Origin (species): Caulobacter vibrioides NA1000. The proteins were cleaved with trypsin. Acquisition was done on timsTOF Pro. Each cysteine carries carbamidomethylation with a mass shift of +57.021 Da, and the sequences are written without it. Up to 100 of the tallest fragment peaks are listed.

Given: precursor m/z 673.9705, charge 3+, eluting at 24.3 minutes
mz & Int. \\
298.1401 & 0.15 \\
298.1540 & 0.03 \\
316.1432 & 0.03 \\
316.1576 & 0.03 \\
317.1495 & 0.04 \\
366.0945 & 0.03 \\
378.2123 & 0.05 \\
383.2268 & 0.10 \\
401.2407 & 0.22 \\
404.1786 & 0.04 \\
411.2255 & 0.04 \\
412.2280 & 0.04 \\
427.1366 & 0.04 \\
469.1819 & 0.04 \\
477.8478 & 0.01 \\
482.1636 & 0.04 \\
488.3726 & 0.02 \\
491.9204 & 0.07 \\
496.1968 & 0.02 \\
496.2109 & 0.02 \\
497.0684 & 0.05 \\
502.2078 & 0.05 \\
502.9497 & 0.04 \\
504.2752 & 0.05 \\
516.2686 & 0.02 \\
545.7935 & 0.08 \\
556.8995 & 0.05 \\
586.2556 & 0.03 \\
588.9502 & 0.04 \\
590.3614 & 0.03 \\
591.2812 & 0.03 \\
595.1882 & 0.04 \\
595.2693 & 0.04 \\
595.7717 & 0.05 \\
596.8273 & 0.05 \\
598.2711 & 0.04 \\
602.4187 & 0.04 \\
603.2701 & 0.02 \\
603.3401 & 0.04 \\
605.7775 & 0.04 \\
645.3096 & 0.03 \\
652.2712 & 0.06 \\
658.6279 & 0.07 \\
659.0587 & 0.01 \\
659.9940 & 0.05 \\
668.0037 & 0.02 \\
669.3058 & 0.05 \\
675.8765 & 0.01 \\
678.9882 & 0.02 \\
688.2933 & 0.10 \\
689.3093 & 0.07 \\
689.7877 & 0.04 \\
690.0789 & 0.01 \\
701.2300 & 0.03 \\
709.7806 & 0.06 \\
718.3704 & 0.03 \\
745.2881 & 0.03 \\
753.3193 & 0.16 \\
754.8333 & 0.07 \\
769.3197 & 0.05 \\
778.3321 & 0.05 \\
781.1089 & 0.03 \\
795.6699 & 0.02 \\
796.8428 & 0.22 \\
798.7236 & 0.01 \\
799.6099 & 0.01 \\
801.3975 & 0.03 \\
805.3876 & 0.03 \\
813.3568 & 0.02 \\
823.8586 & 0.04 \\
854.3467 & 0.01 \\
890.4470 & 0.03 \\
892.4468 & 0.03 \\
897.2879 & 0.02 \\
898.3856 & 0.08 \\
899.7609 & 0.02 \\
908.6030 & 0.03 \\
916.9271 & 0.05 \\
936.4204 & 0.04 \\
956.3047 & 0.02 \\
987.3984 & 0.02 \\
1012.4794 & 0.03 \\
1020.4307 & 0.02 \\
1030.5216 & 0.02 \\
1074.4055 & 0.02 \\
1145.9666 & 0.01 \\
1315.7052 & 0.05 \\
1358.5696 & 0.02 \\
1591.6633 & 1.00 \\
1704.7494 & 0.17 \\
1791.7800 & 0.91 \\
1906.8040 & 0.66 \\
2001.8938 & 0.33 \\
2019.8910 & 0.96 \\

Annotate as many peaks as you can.
  603.3401 y5+
  718.3704 y6+
  892.4468 y8+
  595.2693 y10++
  688.2933 y12++
  1591.6633 y14+
  1704.7494 y15+
  1791.7800 y16+
  1906.8040 y17+
  516.2686 b5+
  645.3096 b6+
  1012.4794 y9-NH3+
  586.2556 y10-H2O++
  1358.5696 y12-NH3+
  298.1401 b3-H2O+
  411.2255 b4-H2O+
  813.3568 b8-H2O+
  2019.8910 parent+
  427.1366 internal-ECH
  595.7717 y10++ isotope

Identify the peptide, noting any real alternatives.
* IDSLSEGECHSSDLESVR (very high, 99%)

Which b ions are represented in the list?
b5 and b6.